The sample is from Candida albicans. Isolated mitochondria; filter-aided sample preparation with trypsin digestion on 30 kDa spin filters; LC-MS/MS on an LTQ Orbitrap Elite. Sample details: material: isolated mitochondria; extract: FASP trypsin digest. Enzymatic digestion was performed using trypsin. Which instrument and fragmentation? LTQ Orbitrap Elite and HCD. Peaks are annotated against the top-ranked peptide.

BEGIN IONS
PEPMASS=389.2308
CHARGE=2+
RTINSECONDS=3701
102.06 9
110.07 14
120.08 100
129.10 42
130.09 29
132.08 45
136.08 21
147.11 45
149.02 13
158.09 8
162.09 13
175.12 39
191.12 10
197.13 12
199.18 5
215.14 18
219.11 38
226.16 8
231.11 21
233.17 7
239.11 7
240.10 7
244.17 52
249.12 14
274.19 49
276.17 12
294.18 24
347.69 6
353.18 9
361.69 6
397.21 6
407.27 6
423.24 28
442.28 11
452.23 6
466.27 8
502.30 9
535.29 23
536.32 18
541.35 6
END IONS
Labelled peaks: 102.06: Imm-E, 120.08: Imm-F, 129.10: y1-H2O, 130.09: y1-NH3, 147.11: y1, 276.17: y2-H2O, 294.18: y2, 353.18: b4-H2O, 407.27: y3, 466.27: b5-H2O
Likeliest peptide: AGIELFK
Estimated confidence: 0.60
Neutral mass: 776.447 Da